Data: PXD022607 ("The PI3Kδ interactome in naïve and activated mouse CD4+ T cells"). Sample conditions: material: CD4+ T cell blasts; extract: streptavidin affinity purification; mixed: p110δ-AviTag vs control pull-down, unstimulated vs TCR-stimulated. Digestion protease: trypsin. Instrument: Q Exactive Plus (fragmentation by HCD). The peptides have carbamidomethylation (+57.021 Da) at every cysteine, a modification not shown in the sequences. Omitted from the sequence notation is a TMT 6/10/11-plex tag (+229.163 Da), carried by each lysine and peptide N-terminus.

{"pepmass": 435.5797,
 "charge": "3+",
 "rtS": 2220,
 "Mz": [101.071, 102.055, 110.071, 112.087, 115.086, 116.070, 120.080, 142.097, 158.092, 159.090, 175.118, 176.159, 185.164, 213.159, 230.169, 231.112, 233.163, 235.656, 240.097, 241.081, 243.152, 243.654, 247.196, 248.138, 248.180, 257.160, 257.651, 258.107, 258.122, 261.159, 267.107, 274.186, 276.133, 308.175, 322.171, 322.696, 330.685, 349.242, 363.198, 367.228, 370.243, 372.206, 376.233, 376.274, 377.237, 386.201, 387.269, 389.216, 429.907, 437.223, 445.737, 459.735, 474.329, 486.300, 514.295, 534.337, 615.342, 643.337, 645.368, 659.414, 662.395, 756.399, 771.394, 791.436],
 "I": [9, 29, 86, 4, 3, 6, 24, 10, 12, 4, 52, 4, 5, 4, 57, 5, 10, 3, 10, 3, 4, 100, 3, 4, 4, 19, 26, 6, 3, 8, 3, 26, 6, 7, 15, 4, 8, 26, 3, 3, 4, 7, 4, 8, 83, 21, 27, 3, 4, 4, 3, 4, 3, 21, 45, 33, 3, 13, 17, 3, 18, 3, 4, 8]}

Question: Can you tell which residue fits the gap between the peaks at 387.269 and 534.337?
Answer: They sit 147.068 apart, and that matches phenylalanine (F) (residue mass 147.068).

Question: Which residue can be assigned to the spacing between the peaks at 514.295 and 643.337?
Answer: Gap 129.042: glutamate (E), residue mass 129.043.

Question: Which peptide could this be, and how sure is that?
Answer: FHEQFIVR
Chance of being right: 0.99
Runners-up: nothing close

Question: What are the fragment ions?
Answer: 110.071 -> immonium H | 377.237 -> b1+ | 230.169 -> tag ion | 175.118 -> y1+ | 514.295 -> b2+ | 534.337 -> y4+ | 102.055 -> immonium E | 387.269 -> y3+ | 349.242 -> a1+ | 257.651 -> b2++ | 274.186 -> y2+ | 120.080 -> immonium F | 486.300 -> a2+ | 386.201 -> b4++ | 257.160 -> y2-NH3+ | 662.395 -> y5+ | 645.368 -> y5-NH3+ | 322.171 -> b3++ | 643.337 -> b3+ | 158.092 -> y1-NH3+ | 240.097 -> int. EQ-H2O | 233.163 -> int. FI-CO | 101.071 -> immonium Q | 791.436 -> y6+ | 261.159 -> int. FI | 276.133 -> int. QF | 258.107 -> int. EQ | 185.164 -> int. IV-CO | 459.735 -> b5++ | 771.394 -> b4+ | 213.159 -> int. IV | 112.087 -> immonium R-NH3 | 370.243 -> y3-NH3+ | 248.138 -> int. QF-CO | 429.907 -> prec-NH3+++ | 389.216 -> int. QFI | 615.342 -> a3+ | 267.107 -> int. HE

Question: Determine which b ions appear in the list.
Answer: b1, b2, b3, b4 and b5.

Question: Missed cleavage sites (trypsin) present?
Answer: The peptide contains none.

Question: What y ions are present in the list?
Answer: y1, y2, y3, y4, y5 and y6.

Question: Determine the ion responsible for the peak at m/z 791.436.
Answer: The annotation at m/z 791.436 is y6+, which stands for the last 6 residues (EQFIVR), charge 1+.